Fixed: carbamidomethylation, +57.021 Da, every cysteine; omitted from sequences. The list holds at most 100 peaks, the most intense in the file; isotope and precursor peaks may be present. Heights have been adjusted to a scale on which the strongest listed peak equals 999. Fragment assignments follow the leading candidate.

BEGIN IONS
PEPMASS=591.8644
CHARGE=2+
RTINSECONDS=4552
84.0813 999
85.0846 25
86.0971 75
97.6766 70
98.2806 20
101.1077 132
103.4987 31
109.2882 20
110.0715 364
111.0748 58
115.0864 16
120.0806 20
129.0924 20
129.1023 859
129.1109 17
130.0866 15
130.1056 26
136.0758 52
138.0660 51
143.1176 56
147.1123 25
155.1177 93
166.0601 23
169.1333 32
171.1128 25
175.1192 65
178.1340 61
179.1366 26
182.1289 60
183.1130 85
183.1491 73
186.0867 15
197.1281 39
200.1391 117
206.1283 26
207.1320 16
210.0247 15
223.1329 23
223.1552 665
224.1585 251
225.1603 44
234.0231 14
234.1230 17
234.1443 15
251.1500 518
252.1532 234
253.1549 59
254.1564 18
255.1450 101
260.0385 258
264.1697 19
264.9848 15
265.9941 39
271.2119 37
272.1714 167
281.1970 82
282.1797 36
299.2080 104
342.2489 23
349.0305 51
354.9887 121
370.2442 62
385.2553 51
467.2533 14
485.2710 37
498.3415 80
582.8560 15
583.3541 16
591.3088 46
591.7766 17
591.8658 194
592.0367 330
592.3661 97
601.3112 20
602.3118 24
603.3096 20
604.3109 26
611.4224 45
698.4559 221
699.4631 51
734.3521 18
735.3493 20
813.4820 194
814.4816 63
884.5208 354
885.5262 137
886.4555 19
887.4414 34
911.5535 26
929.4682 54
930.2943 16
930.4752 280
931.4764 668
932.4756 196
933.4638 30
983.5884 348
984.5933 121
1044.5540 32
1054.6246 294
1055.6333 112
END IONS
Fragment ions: 175.12 = y1 +R | 272.17 = y2 +P | 385.26 = y3 +L | 498.34 = y4 +L | 611.42 = y5 +I | 698.46 = y6 +S | 813.48 = y7 +D | 884.52 = y8 +A | 983.59 = y9 +V | 1054.62 = y10 +A | 200.14 = b2 +KA | 299.21 = b3 +V | 370.24 = b4 +A | 485.27 = b5 +D | 911.55 = b9 | 255.15 = y2-NH3 | 182.13 = b2-H2O | 183.11 = b2-NH3 | 281.20 = b3-H2O | 282.18 = b3-NH3 | 101.11 = a1 | 271.21 = a3 | 342.25 = a4 | 582.86 = precursor-H2O++ | 583.35 = precursor-NH3++ | 591.87 = precursor++ | 84.08 = Imm-K-NH3 | 86.10 = Imm-L/I | 85.08 = Imm-K-NH3 isotope | 592.37 = precursor++ isotope | 699.46 = y6 isotope | 814.48 = y7 isotope | 885.53 = y8 isotope | 984.59 = y9 isotope | 1055.63 = y10 isotope
Assignment: KAVADSILLPR
Match confidence: high, 99%
Modifications: none; Formula: C53H95N15O15; Theoretical neutral mass: 1181.7132 Da; Share of listed intensity explained: 42%; Neutral mass: 1181.714 Da; Order not shown by the fragments: none

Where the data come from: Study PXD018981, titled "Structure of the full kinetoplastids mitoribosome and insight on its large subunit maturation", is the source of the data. The study's record names Leishmania tarentolae and Trypanosoma cruzi cruzi. The protease here was trypsin. The peptide ions were fragmented by HCD; the mass spectrometer was Q Exactive.